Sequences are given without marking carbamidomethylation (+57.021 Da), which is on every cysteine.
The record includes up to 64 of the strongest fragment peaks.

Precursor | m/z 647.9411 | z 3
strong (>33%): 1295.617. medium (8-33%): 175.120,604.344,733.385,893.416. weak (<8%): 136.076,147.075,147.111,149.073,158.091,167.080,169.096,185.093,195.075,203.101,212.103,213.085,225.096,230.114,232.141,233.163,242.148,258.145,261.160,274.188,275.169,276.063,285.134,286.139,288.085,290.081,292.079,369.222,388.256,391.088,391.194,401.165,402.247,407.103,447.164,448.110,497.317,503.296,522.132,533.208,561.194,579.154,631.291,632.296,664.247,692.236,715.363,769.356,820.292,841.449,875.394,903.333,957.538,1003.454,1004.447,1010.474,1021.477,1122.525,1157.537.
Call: MCDDGLQTQCETTQVR 99%
Formula: C74H124N24O31S3; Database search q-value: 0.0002; Neutral mass: 1940.801 Da; Order not fixed by the main ion series: M1-C2
Ion assignments: y1-NH3 158.091; y1 175.120; y2 274.188; internal DGL 286.139; internal DDG 288.085; b2 292.079; internal DDGL 401.165; y3 402.247; b3 407.103; y4 503.296; b4 522.132; b5 579.154; y5 604.344; a6 664.247; b6 692.236; y6 733.385; b7 820.292; y7 893.416; b8-H2O 903.333; y8-H2O 1003.454; y8-NH3 1004.447; y8 1021.477; y9 1122.525

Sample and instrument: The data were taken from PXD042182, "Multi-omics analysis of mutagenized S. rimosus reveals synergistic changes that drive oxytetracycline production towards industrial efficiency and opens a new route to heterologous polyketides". The sample was prepared from Streptomyces rimosus subsp. rimosus. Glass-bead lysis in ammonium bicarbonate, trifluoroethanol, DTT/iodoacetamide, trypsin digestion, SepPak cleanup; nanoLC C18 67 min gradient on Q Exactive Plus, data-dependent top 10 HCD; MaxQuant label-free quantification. The sample: material: cells. enzyme=trypsin. Multiply charged fragments may be listed at their singly charged m/z, since the data were charge-deconvoluted.